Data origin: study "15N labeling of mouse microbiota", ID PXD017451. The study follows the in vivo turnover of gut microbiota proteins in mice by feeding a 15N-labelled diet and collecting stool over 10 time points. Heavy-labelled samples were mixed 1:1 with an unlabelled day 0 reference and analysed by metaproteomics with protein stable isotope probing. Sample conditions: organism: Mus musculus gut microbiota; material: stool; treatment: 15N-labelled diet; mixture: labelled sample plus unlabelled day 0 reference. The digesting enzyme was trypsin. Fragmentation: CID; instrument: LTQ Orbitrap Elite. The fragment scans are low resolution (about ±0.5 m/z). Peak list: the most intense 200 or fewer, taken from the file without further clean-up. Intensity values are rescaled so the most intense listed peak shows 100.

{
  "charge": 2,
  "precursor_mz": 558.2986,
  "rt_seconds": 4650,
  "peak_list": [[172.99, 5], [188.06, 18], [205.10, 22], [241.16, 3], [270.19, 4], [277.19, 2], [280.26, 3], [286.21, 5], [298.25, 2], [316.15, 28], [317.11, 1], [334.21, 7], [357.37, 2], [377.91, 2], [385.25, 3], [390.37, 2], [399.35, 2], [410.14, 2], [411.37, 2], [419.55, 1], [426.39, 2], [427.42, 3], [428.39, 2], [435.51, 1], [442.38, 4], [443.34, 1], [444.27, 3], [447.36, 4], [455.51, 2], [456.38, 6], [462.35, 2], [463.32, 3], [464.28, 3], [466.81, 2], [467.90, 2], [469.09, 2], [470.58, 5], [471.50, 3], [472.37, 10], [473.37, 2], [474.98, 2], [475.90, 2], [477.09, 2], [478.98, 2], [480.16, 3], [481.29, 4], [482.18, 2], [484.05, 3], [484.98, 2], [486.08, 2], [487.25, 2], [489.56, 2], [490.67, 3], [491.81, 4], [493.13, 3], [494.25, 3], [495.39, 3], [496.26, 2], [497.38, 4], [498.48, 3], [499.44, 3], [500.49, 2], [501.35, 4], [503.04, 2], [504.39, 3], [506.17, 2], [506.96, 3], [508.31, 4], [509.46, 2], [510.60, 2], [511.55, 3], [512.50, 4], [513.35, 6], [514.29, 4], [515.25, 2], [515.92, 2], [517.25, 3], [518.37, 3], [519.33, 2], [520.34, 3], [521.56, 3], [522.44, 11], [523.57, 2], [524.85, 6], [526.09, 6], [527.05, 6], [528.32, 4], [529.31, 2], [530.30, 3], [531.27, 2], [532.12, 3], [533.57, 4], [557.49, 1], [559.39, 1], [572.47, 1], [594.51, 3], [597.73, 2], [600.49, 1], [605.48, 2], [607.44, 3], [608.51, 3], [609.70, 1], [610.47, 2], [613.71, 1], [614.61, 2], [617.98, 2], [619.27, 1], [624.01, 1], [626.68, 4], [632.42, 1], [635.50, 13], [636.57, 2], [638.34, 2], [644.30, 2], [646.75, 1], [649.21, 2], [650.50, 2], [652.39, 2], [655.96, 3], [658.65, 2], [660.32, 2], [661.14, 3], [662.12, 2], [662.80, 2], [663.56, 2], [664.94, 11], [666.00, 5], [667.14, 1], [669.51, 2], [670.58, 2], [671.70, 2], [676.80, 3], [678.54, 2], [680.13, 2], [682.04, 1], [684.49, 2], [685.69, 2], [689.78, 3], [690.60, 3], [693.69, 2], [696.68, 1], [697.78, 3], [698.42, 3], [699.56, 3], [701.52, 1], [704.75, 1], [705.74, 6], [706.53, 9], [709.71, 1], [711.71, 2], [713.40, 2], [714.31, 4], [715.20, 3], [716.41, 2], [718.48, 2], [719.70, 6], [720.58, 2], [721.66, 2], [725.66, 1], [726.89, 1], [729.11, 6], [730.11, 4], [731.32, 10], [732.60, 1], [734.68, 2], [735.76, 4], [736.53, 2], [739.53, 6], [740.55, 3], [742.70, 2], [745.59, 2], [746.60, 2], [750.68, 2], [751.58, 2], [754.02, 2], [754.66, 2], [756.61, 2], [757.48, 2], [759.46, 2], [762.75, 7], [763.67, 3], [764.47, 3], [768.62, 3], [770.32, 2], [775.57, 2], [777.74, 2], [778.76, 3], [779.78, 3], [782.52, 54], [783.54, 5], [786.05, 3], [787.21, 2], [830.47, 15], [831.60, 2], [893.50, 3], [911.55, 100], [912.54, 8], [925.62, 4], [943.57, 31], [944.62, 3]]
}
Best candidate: TAIVHLFEW (99%)
PTMs: none
Elemental formula: C55H78N12O13
Calculated monoisotopic mass: 1114.5811 Da
Precursor error: +1.4 ppm
Share of listed intensity explained: 42%
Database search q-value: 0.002
Precursor neutral mass: 1114.583 Da
Cleavage: one end was not made by the enzyme
Identified fragments: 911.55: b8; 782.52: b7; 943.57: y7; 316.15: y2-H2O; 205.10: y1; 830.47: y6; 635.50: b6; 522.44: b5; 731.32: y5; 472.37: y7++; 912.54: b8 13C; 334.21: y2; 783.54: b7 13C; 286.21: b3; 481.29: y3; 944.62: y7 13C; 893.50: b8-H2O; 385.25: b4; 504.39: b5-H2O; 713.40: y5-H2O; 523.57: b5 13C; 636.57: b6 13C; 831.60: y6 13C